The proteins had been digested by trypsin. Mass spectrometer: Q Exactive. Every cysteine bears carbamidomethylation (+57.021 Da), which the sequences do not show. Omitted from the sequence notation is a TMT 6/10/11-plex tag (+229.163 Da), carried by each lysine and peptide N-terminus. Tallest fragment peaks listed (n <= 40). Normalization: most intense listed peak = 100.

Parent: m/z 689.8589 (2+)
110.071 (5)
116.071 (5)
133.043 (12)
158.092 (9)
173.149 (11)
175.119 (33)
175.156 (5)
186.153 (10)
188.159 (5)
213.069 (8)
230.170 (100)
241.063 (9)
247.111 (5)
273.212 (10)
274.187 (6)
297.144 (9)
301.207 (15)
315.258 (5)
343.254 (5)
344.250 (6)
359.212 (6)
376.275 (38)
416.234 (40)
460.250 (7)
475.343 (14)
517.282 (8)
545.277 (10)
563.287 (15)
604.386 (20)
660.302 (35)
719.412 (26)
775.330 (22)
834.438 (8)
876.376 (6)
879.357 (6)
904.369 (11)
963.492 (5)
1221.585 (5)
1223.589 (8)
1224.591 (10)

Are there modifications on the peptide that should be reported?
Yes, this peptide carries deamidation on N4.

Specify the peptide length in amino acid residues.
Its length is 8 residues.

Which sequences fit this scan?
ADEN(deam)DEVK
Confidence: very strong, 99%

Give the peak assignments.
mz,ion
376.275,y1 +K
475.343,y2 +V
604.386,y3 +E
719.412,y4 +D
834.438,y5 +N(deam)
301.207,b1 +A
416.234,b2 +D
545.277,b3 +E
660.302,b4 +N(deam)
775.330,b5 +D
904.369,b6 +E
273.212,a1
517.282,a3
876.376,a6
230.170,intact tag

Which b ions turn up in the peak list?
b1, b2, b3, b4, b5 and b6.